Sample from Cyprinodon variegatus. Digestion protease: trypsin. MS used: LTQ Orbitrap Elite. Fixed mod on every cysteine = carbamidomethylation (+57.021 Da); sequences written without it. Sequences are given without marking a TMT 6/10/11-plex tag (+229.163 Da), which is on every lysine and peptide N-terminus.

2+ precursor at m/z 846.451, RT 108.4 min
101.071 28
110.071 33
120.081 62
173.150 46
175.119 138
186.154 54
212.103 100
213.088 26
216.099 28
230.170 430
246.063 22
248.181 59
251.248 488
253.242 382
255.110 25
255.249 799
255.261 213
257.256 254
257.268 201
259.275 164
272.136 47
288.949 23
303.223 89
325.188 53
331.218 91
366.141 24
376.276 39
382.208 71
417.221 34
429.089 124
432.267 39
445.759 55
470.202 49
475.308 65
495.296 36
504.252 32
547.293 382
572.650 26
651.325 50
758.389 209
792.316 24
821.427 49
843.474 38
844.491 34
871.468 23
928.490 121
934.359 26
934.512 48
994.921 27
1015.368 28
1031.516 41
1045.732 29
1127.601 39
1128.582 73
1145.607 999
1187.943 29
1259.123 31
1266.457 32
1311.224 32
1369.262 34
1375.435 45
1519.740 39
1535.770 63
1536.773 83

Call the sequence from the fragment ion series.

The uncharged mass of the precursor at m/z 846.451 (2+) is 1690.887 Da.

y series, C-terminal end first, starting from the mass of water plus a proton (19.018):
y1 175.119: +156.101 = R
y3 417.221: +242.102 = tentatively N + Q, order unknown
y4 504.252: +87.031 = S
y5 651.325: +147.073 = F
y7 821.427: +170.102 = tentatively A + V, or G + L/I, order unknown
y8 934.512: +113.085 = L/I
y10 1145.607: +211.095 = tentatively N + P, order unknown
Between the last y ion and the whole peptide (MH+): 546.29 = tentatively M + W, after taking off the terminal +229.16, order unknown

b ions in order from the N-terminus, measured from a proton (1.007):
b1 331.218: +330.211 = T with the terminal +229.16
b2 432.267: +101.049 = T
b3 547.293: +115.026 = D
b5 758.389: +211.096 = tentatively N + P, order unknown
b6 871.468: +113.079 = L/I
b7 928.490: +57.022 = G

The complement of y 651.325 lies 113.09 from b 928.490: L/I

These steps get as far as TTD[gap 211.096]LGLFS[gap 242.102]R, leaving the gaps open. L is written for L/I.

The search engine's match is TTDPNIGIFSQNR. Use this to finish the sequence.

Gap 211.096 -> PN (211.096)
Gap 242.102 -> QN (242.102)
Calculated mass 1690.884 Da; observed 1690.887 Da.

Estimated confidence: 0.99
Annotated peaks:
- y1, 175.119
- y3, 417.221
- y4, 504.252
- y5, 651.325
- y7, 821.427
- y8, 934.512
- y10, 1145.607
- b1, 331.218
- b2, 432.267
- b3, 547.293
- b5, 758.389
- b6, 871.468
- b7, 928.490
- y2-NH3, 272.136
- y10-H2O, 1127.601
- y10-NH3, 1128.582
- a1, 303.223
- a6, 843.474
- PNI internal, 325.188
- PNIG internal, 382.208
- PNIGI internal, 495.296
- immonium Q, 101.071
- immonium F, 120.081
- tag ion, 230.170